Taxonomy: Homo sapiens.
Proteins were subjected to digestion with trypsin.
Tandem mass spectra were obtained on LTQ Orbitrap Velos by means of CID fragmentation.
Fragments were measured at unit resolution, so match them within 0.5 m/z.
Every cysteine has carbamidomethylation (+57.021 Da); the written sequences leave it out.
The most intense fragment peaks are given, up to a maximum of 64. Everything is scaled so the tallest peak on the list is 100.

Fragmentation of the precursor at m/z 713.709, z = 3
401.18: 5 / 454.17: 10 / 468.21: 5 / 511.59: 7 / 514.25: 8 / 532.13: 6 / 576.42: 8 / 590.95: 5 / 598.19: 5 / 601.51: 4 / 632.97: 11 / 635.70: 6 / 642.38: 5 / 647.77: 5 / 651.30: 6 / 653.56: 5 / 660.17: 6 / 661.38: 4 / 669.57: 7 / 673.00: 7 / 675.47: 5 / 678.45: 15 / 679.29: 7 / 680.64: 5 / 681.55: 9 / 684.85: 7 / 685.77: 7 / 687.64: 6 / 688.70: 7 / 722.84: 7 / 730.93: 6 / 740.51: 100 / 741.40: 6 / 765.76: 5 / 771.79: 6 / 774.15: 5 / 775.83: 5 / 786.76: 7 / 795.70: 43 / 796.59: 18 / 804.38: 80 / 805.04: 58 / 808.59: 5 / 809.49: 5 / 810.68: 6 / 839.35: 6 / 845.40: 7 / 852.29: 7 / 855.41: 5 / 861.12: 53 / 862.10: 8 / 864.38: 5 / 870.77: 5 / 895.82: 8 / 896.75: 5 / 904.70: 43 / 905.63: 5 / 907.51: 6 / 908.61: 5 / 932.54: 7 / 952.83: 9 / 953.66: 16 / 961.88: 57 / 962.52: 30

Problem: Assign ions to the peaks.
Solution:
454.17	y7(2+)
532.13	b5
576.42	y9(2+)
632.97	y10(2+)
740.51	y12(2+)
804.38	y13(2+)
808.59	y6
861.12	y14(2+)
895.82	y15-H2O(2+) or y15-NH3(2+)
904.70	y15(2+)
907.51	y7
961.88	y16(2+)

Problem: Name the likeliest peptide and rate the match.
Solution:
- DTDSLQSQIEDVR[+10.0083]LFLNK[+8.0142] (99%)

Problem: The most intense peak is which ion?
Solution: At m/z 740.51: y12(2+), corresponding to the last 12 residues (SQIEDVRLFLNK), charge 2+.

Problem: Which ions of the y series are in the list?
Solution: y6, y7, y9, y10, y12, y13, y14, y15 and y16.

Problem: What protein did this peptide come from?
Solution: Microtubule-actin cross-linking factor 1, isoforms 1/2/3/4/5 (MACF1, Q9UPN3), residues 5156 to 5173.

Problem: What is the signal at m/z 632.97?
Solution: m/z 632.97 = y10(2+); the last 10 residues (IEDVRLFLNK), charge 2+.